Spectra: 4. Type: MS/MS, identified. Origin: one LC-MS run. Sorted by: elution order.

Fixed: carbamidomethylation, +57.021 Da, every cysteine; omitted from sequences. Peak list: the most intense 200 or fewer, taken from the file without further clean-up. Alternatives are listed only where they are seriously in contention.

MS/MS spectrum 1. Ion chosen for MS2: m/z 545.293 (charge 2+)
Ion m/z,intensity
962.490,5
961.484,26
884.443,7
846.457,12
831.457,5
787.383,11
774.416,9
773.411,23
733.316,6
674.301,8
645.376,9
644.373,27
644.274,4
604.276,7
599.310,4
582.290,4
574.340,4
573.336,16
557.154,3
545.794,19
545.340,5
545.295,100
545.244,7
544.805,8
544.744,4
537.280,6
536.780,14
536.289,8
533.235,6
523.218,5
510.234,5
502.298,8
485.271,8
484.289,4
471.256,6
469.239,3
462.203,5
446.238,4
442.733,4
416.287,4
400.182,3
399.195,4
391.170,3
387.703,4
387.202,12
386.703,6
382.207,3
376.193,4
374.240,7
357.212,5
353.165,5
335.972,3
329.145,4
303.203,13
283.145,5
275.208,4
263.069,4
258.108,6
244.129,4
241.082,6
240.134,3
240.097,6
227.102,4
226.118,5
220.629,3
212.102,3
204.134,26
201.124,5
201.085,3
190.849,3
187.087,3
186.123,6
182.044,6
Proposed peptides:
- KDSDVEIVGK - firm, 99%
Calculated monoisotopic mass: 1088.5714 Da | Bond coverage: 5 of 9
Fragment assignments: y2-H2O 186.123, y2 204.134, b2-H2O 226.118, b2-NH3 227.102, b2 244.129, y3 303.203, y4 416.287, p-H2O^2 536.289, p-NH3^2 536.780, p-NH3^2 isotope 537.280, p^2 545.295, p^2 isotope 545.794, b6 674.301, b7 787.383, y8 846.457, y9 961.484, y9 isotope 962.490

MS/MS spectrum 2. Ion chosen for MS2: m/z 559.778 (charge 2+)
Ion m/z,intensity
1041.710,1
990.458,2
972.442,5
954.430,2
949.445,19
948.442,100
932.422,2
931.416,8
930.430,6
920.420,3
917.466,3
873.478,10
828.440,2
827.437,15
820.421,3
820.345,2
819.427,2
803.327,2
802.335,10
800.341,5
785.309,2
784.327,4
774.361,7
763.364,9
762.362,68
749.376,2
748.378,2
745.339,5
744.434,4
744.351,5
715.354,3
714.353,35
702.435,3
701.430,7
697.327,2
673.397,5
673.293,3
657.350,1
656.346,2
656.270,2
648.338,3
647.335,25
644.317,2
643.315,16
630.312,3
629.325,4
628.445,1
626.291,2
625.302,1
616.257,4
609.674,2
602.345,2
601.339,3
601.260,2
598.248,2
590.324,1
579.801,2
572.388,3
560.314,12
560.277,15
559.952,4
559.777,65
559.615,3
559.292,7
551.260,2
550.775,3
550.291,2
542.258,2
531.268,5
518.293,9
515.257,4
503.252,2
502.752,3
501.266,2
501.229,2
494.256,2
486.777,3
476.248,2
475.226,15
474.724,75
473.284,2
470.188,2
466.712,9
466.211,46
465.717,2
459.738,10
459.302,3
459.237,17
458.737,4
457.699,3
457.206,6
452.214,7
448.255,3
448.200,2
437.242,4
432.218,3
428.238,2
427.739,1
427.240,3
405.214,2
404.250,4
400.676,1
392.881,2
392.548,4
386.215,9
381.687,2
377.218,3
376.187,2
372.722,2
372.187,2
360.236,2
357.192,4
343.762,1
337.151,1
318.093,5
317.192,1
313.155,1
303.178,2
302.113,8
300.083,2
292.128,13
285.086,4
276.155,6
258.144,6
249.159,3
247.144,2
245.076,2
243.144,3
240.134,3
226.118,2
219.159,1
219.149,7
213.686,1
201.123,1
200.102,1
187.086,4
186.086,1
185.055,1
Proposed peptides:
- GIWDENKEK - firm, 99%
Calculated monoisotopic mass: 1117.5404 Da | Bond coverage: 8 of 8
Fragment assignments: internal-NK 243.144, internal-DE 245.076, y2-H2O 258.144, y2 276.155, internal-WD 302.113, b3 357.192, internal-ENK 372.187, y6^2 381.687, y3 404.250, y7-H2O^2 465.717, y7-NH3^2 466.211, y7-NH3^2 isotope 466.712, y7^2 474.724, y7^2 isotope 475.226, internal-ENKE 501.229, y4-NH3 501.266, y4 518.293, y8^2 531.268, p-H2O^2 550.775, p-NH3^2 551.260, p^2 559.777, p^2 isotope 560.277, b5 601.260, y5-H2O 629.325, y5-NH3 630.312, y5 647.335, y5 isotope 648.338, y6-H2O 744.351, y6-NH3 745.339, y6 762.362, y6 isotope 763.364, y7-H2O 930.430, y7-NH3 931.416, y7-NH3 isotope 932.422, y7 948.442, y7 isotope 949.445, b8-H2O 954.430, b8 972.442
Likely interfering peptide: LSPAM[Oxidation]QGVAAR (2+), giving b2 201.123, y3 317.192, y5 473.284, y6 601.339, y7 748.378

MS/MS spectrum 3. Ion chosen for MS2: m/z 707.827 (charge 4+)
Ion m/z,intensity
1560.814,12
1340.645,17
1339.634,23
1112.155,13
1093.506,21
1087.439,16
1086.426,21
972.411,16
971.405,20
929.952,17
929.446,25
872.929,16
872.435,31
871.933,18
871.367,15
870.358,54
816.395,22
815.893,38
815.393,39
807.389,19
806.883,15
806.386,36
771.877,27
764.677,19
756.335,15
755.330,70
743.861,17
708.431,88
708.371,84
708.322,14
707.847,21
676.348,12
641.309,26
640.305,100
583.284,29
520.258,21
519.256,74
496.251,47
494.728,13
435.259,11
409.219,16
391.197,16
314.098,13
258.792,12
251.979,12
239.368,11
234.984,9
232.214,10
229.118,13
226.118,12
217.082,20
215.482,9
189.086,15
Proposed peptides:
- FDKQPPNQRPGGYGSLDTDDGSSFSR - good, 90%
Calculated monoisotopic mass: 2827.2798 Da | Bond coverage: 12 of 25
Fragment assignments: internal-DT-CO 189.086, internal-DT 217.082, internal-QP 226.118, internal-LD 229.118, b3 391.197, y3 409.219, y4 496.251, b4 519.256, b4 isotope 520.258, y5 583.284, y6 640.305, y6 isotope 641.309, y7 755.330, y7 isotope 756.335, b14^2 771.877, b15-H2O^2 806.386, b15-H2O^2 isotope 806.883, b15-H2O^2 2nd isotope 807.389, b15^2 815.393, b15^2 isotope 815.893, b15^2 2nd isotope 816.395, y8 870.358, y8 isotope 871.367, b16^2 871.933, b16^2 isotope 872.435, b16^2 2nd isotope 872.929, b17^2 929.446, b17^2 isotope 929.952, y9 971.405, y9 isotope 972.411, y10 1086.426

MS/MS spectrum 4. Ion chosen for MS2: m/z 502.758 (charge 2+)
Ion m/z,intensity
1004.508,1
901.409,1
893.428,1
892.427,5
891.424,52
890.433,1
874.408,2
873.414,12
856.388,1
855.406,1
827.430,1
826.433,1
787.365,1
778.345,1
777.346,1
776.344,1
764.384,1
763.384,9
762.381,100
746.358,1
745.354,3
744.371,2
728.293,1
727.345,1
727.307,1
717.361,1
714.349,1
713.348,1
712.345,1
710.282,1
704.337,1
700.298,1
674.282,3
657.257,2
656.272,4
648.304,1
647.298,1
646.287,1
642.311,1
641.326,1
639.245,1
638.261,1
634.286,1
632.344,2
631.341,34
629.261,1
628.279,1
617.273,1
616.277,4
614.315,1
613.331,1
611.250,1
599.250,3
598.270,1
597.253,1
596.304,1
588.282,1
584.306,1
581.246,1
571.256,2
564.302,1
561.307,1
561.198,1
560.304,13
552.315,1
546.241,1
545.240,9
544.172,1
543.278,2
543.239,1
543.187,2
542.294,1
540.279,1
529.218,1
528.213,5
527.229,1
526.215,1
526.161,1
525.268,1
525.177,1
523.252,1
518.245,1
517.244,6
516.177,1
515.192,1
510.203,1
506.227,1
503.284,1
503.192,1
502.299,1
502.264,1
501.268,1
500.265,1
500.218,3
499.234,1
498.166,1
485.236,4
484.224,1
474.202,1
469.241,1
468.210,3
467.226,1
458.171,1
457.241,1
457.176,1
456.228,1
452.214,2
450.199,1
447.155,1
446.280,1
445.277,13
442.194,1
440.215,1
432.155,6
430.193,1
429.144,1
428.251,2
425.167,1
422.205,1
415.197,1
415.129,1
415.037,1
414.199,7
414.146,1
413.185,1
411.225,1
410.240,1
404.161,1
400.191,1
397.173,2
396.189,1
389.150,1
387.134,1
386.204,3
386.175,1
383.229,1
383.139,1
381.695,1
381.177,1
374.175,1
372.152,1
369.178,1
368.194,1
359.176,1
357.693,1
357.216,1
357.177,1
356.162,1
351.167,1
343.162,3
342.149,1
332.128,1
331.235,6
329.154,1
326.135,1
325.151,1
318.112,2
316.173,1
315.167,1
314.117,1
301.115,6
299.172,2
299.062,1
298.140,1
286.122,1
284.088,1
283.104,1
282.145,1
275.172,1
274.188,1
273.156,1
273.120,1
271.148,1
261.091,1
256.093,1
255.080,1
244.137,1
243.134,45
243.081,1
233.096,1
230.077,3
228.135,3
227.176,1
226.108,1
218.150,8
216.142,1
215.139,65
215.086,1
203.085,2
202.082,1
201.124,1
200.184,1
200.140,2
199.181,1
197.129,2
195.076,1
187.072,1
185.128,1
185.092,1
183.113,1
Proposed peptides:
- IEMADNLAK - firm, 99%
Calculated monoisotopic mass: 1003.5008 Da | Bond coverage: 7 of 8
Fragment assignments: internal-LA 185.128, internal-AD 187.072, y2-H2O 200.140, y2-NH3 201.124, internal-DN-CO 202.082, internal-MA 203.085, a2 215.139, a2 isotope 216.142, y2 218.150, internal-NL 228.135, internal-DN 230.077, internal-EM-CO 233.096, internal-EM-H2O 243.081, b2 243.134, b2 isotope 244.137, internal-EM 261.091, internal-NLA 299.172, internal-ADN 301.115, internal-EMA-H2O 314.117, y6^2 316.173, internal-MAD 318.112, y3 331.235, internal-EMA 332.128, internal-DNL 343.162, b3-H2O 356.162, b3 374.175, y7^2 381.695, internal-ADNL 414.199, y4-NH3 428.251, internal-MADN 432.155, y4 445.277, y4 isotope 446.280, internal-EMAD 447.155, y5-H2O 542.294, y5-NH3 543.278, y5 560.304, y5 isotope 561.307, y6-H2O 613.331, y6-NH3 614.315, y6 631.341, y6 isotope 632.344, a6 646.287, b6-H2O 656.272, b6-NH3 657.257, b6 674.282, y7-H2O 744.371, y7-NH3 745.354, y7-NH3 isotope 746.358, y7 762.381, y7 isotope 763.384, y7 2nd isotope 764.384, b7 787.365, y8-H2O 873.414, y8 891.424, y8 isotope 892.427, y8 2nd isotope 893.428, p 1004.508

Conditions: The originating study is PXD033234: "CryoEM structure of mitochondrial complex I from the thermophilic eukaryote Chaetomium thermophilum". organism=Thermochaetoides thermophila. Sample details: material: purified mitochondrial complex I. Digestion of the proteins employed trypsin. MS/MS on Orbitrap Fusion Lumos, fragmentation by HCD.